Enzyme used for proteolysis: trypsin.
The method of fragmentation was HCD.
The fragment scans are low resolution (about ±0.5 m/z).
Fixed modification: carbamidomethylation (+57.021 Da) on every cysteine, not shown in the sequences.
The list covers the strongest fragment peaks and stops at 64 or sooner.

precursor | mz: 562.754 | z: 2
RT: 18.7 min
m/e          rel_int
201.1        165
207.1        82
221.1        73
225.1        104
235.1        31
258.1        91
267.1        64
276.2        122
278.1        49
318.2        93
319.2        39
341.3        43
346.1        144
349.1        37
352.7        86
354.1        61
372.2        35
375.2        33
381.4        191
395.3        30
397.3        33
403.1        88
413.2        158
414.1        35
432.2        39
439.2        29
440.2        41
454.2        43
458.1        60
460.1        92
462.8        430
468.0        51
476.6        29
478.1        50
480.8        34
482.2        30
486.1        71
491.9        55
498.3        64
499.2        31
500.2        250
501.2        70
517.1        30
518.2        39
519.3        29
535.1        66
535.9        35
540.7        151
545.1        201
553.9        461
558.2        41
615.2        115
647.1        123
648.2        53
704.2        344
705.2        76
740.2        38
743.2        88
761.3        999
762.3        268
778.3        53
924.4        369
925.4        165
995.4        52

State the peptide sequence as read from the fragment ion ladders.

The precursor at m/z 562.754, charge 2+, has a neutral mass of 1123.493 Da.

For the y series, read from the C-terminus and start from water plus a proton (19.018):
y2 276.2: +257.2 = a gap that could be A + W, or C(+57.02) + P, or E + K/Q, or R + T
y3 413.2: +137.0 = H
y4 500.2: +87.0 = S
y5 647.1: +146.9 = F
y6 704.2: +57.1 = G
y7 761.3: +57.1 = G
y8 924.4: +163.1 = Y
y9 995.4: +71.0 = A
The gap from the last y ion to the whole peptide (MH+) is 129.1, which corresponds to E

From a start of one proton (1.007), the b ions read from the N-terminal end:
b2 201.1: +200.1 = a gap that could be A + E, or L/I + S, or T + V
b(n) 478.1: +277.0 = a gap that could be N + Y

Reading, N- to C-terminus: EAYGGFSH[257.2 Da] (unresolved stretches are given as masses).

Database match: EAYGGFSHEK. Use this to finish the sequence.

The gap of 257.2 is EK, calculated 257.138.
Its calculated mass is 1123.493 Da, and the precursor gives 1123.493.

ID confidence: 0.99
Annotation:
761.3 y7
553.9 precursor-18^2
462.8 y8^2
924.4 y8
704.2 y6
762.3 y7 iso1
500.2 y4
381.4 y7^2
201.1 b2
925.4 y8 iso1
413.2 y3
346.1 b3-18
647.1 y5
276.2 y2
460.1 b5-18
258.1 y2-18
403.1 b4-18
743.2 y7-18
352.7 y6^2
705.2 y6 iso1
501.2 y4 iso1
498.3 y9^2
648.2 y5 iso1
995.4 y9
478.1 b5
414.1 y3 iso1
482.2 y4-18